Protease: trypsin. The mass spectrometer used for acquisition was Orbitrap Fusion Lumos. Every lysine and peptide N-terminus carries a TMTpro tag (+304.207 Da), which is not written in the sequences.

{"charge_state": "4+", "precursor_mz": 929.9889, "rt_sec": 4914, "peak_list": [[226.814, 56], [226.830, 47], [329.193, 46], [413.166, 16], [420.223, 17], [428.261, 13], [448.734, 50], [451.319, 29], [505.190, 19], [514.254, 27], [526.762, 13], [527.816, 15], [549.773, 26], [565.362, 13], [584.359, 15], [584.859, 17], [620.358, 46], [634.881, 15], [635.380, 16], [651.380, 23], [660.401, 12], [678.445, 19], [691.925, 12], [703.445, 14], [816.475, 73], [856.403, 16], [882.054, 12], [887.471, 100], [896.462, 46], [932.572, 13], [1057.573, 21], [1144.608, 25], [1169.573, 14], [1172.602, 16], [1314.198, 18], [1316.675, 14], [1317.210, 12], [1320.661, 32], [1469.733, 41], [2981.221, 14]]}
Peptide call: GAFAMGGMAAFIPS(+27.99)KDEEHNNQVLNK
Confidence in the match: 35%
Not ruled out: something else (65%)
Precursor neutral mass: 3715.926 Da
Explained peaks: {"y1": 451.32, "y2": 565.36, "b4": 651.38, "y3": 678.45, "b7": 896.46, "y14^2": 1144.61, "b10": 1169.57}